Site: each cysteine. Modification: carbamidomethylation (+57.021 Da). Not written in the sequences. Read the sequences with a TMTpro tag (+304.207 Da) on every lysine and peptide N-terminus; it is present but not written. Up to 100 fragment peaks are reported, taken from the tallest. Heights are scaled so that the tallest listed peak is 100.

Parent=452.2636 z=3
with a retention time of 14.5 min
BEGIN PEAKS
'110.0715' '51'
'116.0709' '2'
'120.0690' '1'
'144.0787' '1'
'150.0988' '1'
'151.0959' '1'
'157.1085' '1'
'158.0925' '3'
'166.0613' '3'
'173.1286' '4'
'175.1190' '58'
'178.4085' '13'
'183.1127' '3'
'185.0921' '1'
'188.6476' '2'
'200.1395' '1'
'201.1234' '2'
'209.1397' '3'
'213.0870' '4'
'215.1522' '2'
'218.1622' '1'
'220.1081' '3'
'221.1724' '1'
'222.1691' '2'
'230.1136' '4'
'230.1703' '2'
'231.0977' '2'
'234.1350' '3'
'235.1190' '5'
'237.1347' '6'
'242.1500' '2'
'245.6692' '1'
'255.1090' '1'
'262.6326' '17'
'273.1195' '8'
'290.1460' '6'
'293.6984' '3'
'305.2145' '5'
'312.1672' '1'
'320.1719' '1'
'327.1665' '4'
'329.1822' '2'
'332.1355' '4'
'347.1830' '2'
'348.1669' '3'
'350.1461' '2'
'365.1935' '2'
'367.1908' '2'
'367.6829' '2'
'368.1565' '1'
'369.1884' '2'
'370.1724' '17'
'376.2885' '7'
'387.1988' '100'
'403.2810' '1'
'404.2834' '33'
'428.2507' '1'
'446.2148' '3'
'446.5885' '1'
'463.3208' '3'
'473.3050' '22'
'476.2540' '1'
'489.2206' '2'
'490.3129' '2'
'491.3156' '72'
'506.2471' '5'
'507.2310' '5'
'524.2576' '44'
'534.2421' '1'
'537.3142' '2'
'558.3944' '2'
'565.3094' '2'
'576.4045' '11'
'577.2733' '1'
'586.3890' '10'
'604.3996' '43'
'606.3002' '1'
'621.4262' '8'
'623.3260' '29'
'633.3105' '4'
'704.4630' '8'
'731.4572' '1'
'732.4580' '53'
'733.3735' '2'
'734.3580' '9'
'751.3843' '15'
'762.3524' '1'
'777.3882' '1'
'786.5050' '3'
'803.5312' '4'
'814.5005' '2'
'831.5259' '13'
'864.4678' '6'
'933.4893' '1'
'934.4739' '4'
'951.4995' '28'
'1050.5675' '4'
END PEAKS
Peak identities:
| m/z | ion |
|---|---|
| 175.1190 | y1 +R |
| 290.1460 | y2 +D |
| 387.1988 | y3 +P |
| 524.2576 | y4 +H |
| 262.6326 | y4++ |
| 623.3260 | y5 +V |
| 312.1672 | y5++ |
| 751.3843 | y6 +Q |
| 864.4678 | y7 +L |
| 951.4995 | y8 +S |
| 476.2540 | y8++ |
| 404.2834 | b1 +V |
| 491.3156 | b2 +S |
| 604.3996 | b3 +L |
| 732.4580 | b4 +Q |
| 831.5259 | b5 +V |
| 157.1085 | y1-H2O |
| 158.0925 | y1-NH3 |
| 273.1195 | y2-NH3 |
| 369.1884 | y3-H2O |
| 370.1724 | y3-NH3 |
| 506.2471 | y4-H2O |
| 507.2310 | y4-NH3 |
| 606.3002 | y5-NH3 |
| 733.3735 | y6-H2O |
| 734.3580 | y6-NH3 |
| 367.1908 | y6-H2O++ |
| 367.6829 | y6-NH3++ |
| 933.4893 | y8-H2O |
| 934.4739 | y8-NH3 |
| 473.3050 | b2-H2O |
| 586.3890 | b3-H2O |
| 814.5005 | b5-NH3 |
| 376.2885 | a1 |
| 463.3208 | a2 |
| 576.4045 | a3 |
| 704.4630 | a4 |
| 803.5312 | a5 |
| 446.5885 | precursor-NH3+++ |
| 173.1286 | int(SL-CO) |
| 183.1127 | int(SL-H2O) |
| 185.0921 | int(PD-CO) |
| 201.1234 | int(SL) |
| 209.1397 | int(VH-CO) |
| 213.0870 | int(PD) |
| 235.1190 | int(HP) |
| 237.1347 | int(VH) |
| 242.1500 | int(LQ) |
| 329.1822 | int(SLQ) |
| 350.1461 | int(HPD) |
| 365.1935 | int(QVH) |
| 428.2507 | int(SLQV) |
| 110.0715 | immonium H |
| 305.2145 | whole tag |
Candidate: VSLQVHPDR
Reliability: near certain, 99%
Molecular formula: C53[13C]7H100N16[15N]2O17
Monoisotopic mass: 1353.7689 Da
Bond coverage: 8 of 8
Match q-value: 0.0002
Protein: DnaJ homolog subfamily C member 9 (DNAJC9, Q8WXX5)
Residues: 38-46

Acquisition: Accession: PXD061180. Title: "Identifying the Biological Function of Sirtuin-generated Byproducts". The sample was obtained from Homo sapiens. Sample conditions: strain: HCT116; material: cell lysate; extract: soluble fraction after 48-58 °C heat gradient; multiplexed treatments: water control, O-acetyl-ADP-ribose, ADP-ribose, nicotinamide, NAD, AMP (1 mM each). Peptides were produced with trypsin as the protease. Fragmentation was carried out by HCD, with Orbitrap Fusion Lumos as the instrument.